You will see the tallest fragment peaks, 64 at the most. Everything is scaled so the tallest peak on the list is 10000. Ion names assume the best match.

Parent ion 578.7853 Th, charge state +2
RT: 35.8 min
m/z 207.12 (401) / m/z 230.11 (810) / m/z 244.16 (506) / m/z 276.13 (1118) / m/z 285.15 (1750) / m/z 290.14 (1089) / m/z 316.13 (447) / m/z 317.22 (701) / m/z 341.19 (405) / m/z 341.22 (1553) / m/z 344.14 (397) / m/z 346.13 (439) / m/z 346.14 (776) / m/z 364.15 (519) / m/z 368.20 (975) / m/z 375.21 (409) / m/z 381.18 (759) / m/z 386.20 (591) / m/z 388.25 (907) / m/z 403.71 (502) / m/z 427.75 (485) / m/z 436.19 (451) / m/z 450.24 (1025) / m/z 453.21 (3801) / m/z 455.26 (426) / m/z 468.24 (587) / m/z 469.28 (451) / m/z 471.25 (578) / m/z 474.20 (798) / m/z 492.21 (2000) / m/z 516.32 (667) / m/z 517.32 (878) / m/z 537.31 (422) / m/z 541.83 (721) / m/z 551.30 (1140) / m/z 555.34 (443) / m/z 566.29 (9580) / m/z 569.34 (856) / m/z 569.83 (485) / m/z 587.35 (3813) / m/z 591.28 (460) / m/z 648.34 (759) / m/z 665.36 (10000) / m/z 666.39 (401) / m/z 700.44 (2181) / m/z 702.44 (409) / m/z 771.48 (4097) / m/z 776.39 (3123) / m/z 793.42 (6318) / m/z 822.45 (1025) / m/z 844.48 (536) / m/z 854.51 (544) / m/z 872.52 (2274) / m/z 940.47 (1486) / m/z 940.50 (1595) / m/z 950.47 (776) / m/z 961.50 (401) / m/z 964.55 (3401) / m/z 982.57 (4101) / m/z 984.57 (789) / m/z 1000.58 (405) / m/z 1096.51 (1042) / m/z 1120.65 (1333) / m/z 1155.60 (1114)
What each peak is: 290.14 -> y2 +DR, 453.21 -> y3 +Y, 566.29 -> y4 +L, 665.36 -> y5 +V, 793.42 -> y6 +Q, 364.15 -> b3 +DTF, 492.21 -> b4 +Q, 591.28 -> b5 +V, 648.34 -> y5-NH3, 776.39 -> y6-NH3, 346.14 -> b3-H2O, 474.20 -> b4-H2O, 276.13 -> internal FQ
Rank 1: DTFQVLYDR
Probability correct: 99%
Runners-up: none in contention
Modifications: none
Theoretical neutral mass: 1155.5560 Da
Mass error: +0.0 ppm
Matched intensity: 43%
Cleavages seen: 5 of 8
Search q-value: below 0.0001
Taxon: Caulobacter vibrioides
Neutral mass: 1155.556 Da
Order taken from the database: D1-F3, D8-R9
Probable second peptide in the scan: GVQTALAQALGK, 2+, precursor 578.84. Ions: 285.15 -> b3, 317.22 -> y3, 386.20 -> b4, 388.25 -> y4, 516.32 -> y5, 587.35 -> y6, 700.44 -> y7, 771.48 -> y8, 872.52 -> y9, 1000.58 -> y10

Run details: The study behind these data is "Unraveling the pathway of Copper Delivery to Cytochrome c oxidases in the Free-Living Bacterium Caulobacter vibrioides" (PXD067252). The origin of the sample is Caulobacter vibrioides NA1000. The sample: strain: NA1000; material: whole cells. The digesting enzyme was trypsin. Which instrument? timsTOF Pro.